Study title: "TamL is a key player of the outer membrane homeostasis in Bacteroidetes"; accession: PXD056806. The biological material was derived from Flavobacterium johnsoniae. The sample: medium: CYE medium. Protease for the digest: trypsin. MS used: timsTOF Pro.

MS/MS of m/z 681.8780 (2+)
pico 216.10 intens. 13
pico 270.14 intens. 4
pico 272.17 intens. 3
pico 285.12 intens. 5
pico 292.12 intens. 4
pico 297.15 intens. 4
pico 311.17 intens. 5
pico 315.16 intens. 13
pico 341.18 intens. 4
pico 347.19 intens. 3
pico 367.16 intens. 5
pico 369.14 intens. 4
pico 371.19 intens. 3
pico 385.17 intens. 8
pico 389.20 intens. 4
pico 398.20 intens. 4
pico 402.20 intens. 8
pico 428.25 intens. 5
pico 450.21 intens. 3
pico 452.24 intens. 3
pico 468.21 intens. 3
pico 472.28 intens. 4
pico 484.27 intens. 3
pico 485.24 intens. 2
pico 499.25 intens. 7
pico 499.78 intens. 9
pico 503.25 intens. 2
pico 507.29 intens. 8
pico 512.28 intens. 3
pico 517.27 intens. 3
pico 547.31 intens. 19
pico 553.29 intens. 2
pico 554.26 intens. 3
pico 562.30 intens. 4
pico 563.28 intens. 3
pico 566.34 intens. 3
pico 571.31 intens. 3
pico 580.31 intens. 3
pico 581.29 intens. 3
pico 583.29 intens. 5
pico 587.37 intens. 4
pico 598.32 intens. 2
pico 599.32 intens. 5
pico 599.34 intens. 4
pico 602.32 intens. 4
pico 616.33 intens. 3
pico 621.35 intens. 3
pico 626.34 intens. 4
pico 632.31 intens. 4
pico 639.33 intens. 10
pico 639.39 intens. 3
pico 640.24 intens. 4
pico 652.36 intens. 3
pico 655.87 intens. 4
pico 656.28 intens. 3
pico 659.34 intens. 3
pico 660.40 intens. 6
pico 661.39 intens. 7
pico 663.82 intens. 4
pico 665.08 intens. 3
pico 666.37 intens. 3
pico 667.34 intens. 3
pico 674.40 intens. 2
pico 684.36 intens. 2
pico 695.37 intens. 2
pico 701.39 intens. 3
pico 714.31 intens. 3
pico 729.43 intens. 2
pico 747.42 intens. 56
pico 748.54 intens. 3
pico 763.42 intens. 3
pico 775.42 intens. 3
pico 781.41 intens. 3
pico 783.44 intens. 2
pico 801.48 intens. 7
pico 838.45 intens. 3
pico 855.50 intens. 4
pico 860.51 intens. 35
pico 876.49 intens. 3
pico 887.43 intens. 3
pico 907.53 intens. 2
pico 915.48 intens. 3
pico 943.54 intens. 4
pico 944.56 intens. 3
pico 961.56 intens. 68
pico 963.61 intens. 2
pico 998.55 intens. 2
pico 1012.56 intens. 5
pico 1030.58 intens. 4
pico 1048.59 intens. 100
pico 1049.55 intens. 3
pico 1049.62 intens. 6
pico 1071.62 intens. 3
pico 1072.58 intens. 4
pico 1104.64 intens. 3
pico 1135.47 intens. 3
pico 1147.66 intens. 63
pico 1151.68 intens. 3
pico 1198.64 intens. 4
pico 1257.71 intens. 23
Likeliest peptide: SQVSTLSLSIAEK
Est. probability: 99%
Other candidates: -
Chemical formula: C58H103N15O22
Mass error: +0.9 ppm
Matched intensity: 62%
Backbone bonds with an ion: 8 of 12
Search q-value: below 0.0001
Neutral mass: 1361.741 Da
Residues whose order the peaks leave open: S1-Q2, S9-I10, A11-K13
Peak labels: b2 at 216.10, b3-H2O at 297.15, b3 at 315.16, y3 at 347.19, b4-NH3 at 385.17, int STLS at 389.20, b4 at 402.20, y9-H2O^2 at 472.28, b5-H2O at 485.24, b5 at 503.25, y5 at 547.31, b6-H2O at 598.32, b6 at 616.33, y6 at 660.40, y7-H2O at 729.43, y7 at 747.42, y8 at 860.51, y9-H2O at 943.54, y9 at 961.56, b10-H2O at 998.55, y10-H2O at 1030.58, y10 at 1048.59, y11 at 1147.66, b12-H2O at 1198.64, y12-H2O at 1257.71